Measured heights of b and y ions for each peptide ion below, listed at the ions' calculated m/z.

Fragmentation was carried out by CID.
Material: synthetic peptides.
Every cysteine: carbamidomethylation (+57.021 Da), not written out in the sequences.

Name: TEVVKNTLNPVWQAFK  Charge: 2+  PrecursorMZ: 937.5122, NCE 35
moz 875.477; y 100; annotation y7
moz 1317.695; y 92; annotation y11
moz 989.520; y 56; annotation y8
moz 723.399; y 39; annotation y12++
moz 999.547; y 39; annotation b9
moz 1203.652; y 39; annotation y10
moz 822.467; y 37; annotation y14++
moz 679.356; y 33; annotation y5
moz 772.420; y 28; annotation b7
moz 1102.604; y 28; annotation y9
moz 1445.790; y 24; annotation y12
moz 885.504; y 22; annotation b8
moz 330.166; y 20; annotation b3
moz 1195.668; y 18; annotation b11
moz 671.372; y 15; annotation b6
moz 429.234; y 13; annotation b4
moz 1381.747; y 13; annotation b12
moz 493.277; y 12; annotation y4
moz 886.988; y 9; annotation y15++
moz 790.925; y 8; annotation b14++
moz 365.218; y 7; annotation y3
moz 1509.806; y 7; annotation b13
moz 1580.843; y 6; annotation b14
moz 755.407; y 5; annotation b13++
moz 864.459; y 5; annotation b15++
moz 294.181; y 4; annotation y2
moz 557.329; y 4; annotation b5
moz 778.425; y 4; annotation y6
moz 1544.858; y 4; annotation y13
moz 691.377; y 3; annotation b12++
moz 1727.911; y 3; annotation b15
moz 443.256; y 2; annotation b8++
moz 1096.600; y 1; annotation b10

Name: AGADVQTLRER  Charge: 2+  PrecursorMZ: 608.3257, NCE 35
moz 451.264; y 100; annotation y7++
moz 1041.532; y 12; annotation b10
moz 544.296; y 10; annotation y9++
moz 315.130; y 4; annotation b4
moz 573.347; y 4; annotation y4
moz 414.198; y 3; annotation b5
moz 508.778; y 3; annotation y8++
moz 674.394; y 3; annotation y5
moz 912.490; y 3; annotation b9
moz 175.119; y 2; annotation y1
moz 304.162; y 2; annotation y2
moz 401.730; y 2; annotation y6++
moz 456.749; y 2; annotation b9++
moz 542.257; y 2; annotation b6
moz 460.263; y 1; annotation y3
moz 802.453; y 1; annotation y6

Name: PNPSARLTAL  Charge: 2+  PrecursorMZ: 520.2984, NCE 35
moz 828.494; y 100; annotation y8
moz 212.103; y 38; annotation b2
moz 454.751; y 25; annotation b9++
moz 414.751; y 18; annotation y8++
moz 419.233; y 8; annotation b8++
moz 471.772; y 8; annotation y9++
moz 203.139; y 4; annotation y2
moz 644.409; y 3; annotation y6
moz 731.441; y 3; annotation y7
moz 417.271; y 2; annotation y4
moz 573.372; y 2; annotation y5
moz 837.458; y 2; annotation b8
moz 908.495; y 2; annotation b9
moz 942.537; y 2; annotation y9
moz 368.709; y 1; annotation b7++
moz 396.188; y 1; annotation b4
moz 623.326; y 1; annotation b6
moz 736.410; y 1; annotation b7

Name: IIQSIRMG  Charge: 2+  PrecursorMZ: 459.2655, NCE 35
moz 691.356; y 100; annotation y6
moz 563.297; y 39; annotation y5
moz 227.175; y 37; annotation b2
moz 346.181; y 34; annotation y6++
moz 355.234; y 26; annotation b3
moz 421.749; y 26; annotation b7++
moz 442.266; y 19; annotation b4
moz 363.181; y 17; annotation y3
moz 711.451; y 16; annotation b6
moz 402.723; y 13; annotation y7++
moz 356.229; y 10; annotation b6++
moz 476.265; y 9; annotation y4
moz 207.080; y 8; annotation y2
moz 555.350; y 5; annotation b5
moz 804.440; y 3; annotation y7

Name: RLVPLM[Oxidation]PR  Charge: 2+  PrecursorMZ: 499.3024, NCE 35
moz 726.433; y 100; annotation b6
moz 841.496; y 100; annotation y7
moz 369.261; y 50; annotation b3
moz 466.314; y 50; annotation b4
moz 629.344; y 50; annotation y5

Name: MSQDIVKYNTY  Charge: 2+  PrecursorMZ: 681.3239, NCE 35
moz 787.398; y 100; annotation y6
moz 590.787; y 63; annotation b10++
moz 575.249; y 57; annotation b5
moz 688.330; y 48; annotation y5
moz 1079.519; y 35; annotation b9
moz 462.165; y 26; annotation b4
moz 283.129; y 20; annotation y2
moz 965.476; y 20; annotation b8
moz 1015.509; y 20; annotation y8
moz 900.483; y 17; annotation y7
moz 560.235; y 15; annotation y4
moz 572.288; y 13; annotation y9++
moz 802.413; y 11; annotation b7
moz 1180.567; y 11; annotation b10
moz 347.138; y 7; annotation b3
moz 508.258; y 7; annotation y8++
moz 540.263; y 7; annotation b9++
moz 674.318; y 7; annotation b6
moz 397.172; y 4; annotation y3
moz 615.804; y 4; annotation y10++
moz 1230.600; y 4; annotation y10
moz 1143.568; y 2; annotation y9